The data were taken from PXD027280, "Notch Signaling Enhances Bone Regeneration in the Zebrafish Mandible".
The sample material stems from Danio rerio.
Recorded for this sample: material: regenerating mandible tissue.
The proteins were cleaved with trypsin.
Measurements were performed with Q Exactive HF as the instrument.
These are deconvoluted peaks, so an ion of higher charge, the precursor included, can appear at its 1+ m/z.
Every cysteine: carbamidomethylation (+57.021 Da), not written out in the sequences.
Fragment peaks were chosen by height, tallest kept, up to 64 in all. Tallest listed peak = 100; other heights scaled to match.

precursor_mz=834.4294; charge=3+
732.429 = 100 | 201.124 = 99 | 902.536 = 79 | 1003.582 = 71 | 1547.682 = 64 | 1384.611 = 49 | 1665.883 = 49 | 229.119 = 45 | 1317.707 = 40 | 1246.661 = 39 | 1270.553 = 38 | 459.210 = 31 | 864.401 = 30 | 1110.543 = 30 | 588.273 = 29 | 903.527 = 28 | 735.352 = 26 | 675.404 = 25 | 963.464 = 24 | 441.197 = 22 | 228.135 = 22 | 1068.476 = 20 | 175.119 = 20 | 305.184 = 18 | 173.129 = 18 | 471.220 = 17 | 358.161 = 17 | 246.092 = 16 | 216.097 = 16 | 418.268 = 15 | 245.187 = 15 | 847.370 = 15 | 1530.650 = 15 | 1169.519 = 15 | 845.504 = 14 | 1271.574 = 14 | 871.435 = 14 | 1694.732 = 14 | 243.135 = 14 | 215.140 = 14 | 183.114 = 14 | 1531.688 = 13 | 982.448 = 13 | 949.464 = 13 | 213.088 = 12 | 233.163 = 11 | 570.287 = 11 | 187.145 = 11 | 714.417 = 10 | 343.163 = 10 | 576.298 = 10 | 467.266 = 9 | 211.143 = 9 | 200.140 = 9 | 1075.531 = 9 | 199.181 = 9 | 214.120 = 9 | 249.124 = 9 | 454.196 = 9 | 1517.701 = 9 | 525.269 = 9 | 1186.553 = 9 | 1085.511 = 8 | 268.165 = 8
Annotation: y3 at 305.184 | y4 at 418.268 | y7 at 675.404 | y8 at 732.429 | y9 at 845.504 | y10 at 902.536 | y11 at 1003.582 | y13 at 1246.661 | y14 at 1317.707 | b3 at 228.135 | b5 at 471.220 | b6 at 570.287 | b10 at 1085.511 | y4-NH3++ at 201.124 | y8-H2O at 714.417 | b5-NH3 at 454.196 | b10-NH3 at 1068.476 | a3 at 200.140 | int(VN) at 214.120 | int(EV) at 229.119 | int(VNE) at 343.163
Leading candidate: GAVNEVSWNQVAGWTGLGGSLLGTK
How sure: confident
Other contenders: nothing close
PTMs: none | Error: -1.9 ppm | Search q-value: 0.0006 | Precursor neutral mass: 2500.266 Da | Residues whose order the peaks leave open: G1-V3, N4-E5, S7-Q10, G13-W14, G19-L21, G23-K25